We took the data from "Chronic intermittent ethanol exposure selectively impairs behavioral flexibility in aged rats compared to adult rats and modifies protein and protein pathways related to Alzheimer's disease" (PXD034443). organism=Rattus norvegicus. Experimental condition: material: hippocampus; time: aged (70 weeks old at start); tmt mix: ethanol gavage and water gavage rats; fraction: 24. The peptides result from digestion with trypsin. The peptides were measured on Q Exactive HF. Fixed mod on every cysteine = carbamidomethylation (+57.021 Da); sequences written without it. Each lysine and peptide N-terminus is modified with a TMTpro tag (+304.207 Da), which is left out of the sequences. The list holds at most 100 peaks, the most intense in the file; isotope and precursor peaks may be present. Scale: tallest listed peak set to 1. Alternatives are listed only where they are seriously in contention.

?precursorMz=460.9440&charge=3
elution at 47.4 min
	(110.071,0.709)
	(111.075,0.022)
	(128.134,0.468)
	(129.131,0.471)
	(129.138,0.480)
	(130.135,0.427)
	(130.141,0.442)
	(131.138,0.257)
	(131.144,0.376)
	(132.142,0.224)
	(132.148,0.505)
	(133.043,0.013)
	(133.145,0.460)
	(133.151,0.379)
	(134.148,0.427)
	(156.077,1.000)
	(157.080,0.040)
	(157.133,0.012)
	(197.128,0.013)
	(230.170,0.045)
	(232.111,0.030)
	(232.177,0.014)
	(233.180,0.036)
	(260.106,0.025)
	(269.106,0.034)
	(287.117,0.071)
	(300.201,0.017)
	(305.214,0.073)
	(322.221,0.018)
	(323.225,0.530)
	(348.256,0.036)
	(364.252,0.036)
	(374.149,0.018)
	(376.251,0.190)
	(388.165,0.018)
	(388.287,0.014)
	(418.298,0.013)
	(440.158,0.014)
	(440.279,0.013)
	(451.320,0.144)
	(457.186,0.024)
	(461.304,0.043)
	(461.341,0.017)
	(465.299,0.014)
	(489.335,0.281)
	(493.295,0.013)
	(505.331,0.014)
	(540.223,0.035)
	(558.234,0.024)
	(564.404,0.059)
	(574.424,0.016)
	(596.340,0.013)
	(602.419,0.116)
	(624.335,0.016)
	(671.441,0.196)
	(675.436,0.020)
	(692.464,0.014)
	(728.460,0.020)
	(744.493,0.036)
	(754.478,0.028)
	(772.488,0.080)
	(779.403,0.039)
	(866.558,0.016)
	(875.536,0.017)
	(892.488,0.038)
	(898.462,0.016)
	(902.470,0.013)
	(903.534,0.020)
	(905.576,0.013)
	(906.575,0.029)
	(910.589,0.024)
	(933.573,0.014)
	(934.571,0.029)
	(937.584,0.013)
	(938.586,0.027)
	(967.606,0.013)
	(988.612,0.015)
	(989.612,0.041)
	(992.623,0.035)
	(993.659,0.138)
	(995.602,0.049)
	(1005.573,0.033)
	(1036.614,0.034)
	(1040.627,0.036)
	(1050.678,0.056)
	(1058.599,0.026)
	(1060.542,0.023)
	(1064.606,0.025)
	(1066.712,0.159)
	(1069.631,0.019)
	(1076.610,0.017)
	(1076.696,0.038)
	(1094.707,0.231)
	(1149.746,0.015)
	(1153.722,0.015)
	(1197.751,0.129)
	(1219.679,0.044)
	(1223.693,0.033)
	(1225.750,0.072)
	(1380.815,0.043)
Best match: ALLSEFLQR (45%); else another sequence or form (55%)
Measured neutral mass: 1379.810 Da
Interpreted peaks: 779.403 is y6 | 892.488 is y7 | 1005.573 is y8 | 376.251 is b1 | 489.335 is b2 | 602.419 is b3 | 671.441 is b4-18 | 348.256 is a1 | 574.424 is a3 | 1380.815 is p | 305.214 is cleaved tag | 128.134 is reporter | 129.131 is reporter | 129.138 is reporter | 130.135 is reporter | 130.141 is reporter | 131.138 is reporter | 131.144 is reporter | 132.142 is reporter | 132.148 is reporter | 133.145 is reporter | 133.151 is reporter | 134.148 is reporter